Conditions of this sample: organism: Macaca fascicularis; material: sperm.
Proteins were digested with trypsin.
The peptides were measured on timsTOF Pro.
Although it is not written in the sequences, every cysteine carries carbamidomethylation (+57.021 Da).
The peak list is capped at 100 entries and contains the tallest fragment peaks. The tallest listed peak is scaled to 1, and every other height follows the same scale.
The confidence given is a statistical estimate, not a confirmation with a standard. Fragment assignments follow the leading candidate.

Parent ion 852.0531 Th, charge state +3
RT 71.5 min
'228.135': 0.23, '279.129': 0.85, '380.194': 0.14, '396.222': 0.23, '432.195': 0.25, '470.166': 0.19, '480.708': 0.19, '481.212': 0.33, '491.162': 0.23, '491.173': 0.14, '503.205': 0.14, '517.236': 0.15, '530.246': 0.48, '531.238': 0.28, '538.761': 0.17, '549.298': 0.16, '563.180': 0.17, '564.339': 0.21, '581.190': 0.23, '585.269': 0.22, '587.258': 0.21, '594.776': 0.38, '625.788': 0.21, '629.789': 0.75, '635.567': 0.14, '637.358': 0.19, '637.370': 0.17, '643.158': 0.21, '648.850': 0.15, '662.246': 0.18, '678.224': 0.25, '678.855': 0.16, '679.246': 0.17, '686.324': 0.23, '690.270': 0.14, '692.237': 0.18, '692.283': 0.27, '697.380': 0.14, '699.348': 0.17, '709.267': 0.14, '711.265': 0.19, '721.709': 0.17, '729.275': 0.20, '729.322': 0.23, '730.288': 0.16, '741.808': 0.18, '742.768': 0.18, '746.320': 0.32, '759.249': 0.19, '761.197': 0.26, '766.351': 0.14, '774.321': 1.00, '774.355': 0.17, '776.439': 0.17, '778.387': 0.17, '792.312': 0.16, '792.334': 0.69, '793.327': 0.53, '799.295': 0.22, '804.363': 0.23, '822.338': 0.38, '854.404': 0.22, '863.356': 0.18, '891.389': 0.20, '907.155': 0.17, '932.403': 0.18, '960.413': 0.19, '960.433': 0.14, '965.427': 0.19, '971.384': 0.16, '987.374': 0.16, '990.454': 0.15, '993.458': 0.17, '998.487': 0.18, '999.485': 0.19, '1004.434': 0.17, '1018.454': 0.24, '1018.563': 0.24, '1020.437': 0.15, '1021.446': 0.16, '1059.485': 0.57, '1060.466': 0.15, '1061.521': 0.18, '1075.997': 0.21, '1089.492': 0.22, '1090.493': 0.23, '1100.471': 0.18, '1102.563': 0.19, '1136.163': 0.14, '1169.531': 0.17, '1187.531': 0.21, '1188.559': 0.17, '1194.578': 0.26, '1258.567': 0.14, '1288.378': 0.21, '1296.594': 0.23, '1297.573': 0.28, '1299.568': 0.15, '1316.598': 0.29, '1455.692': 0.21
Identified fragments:
279.129 y2 +PY
730.288 y5 +CYQ
987.374 y7 +QE
1100.471 y8 +I
1296.594 y10 +PV
491.173 b4
679.246 b6 +TS
792.334 b7 +L
960.433 b9 +PA
1059.485 b10 +V
1187.531 b11 +Q
1258.567 b12 +A
774.321 b7-H2O
1169.531 b11-H2O
396.222 int PAVQ
Proposed sequence: CCGLTSLPAVQAPVIQECYQPY - 0.99
Modifications: only the fixed ones | Formula: C111H172N28O35S3 | Error: -12.8 ppm | Cleavages seen: 11 of 21 | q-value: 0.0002 | Measured neutral mass: 2553.137 Da | Peptide ends: one end was not made by the enzyme | Order not shown by the fragments: C1-L4, T5-S6, P8-A9, P13-V14, Q16-E17, C18-Q20, P21-Y22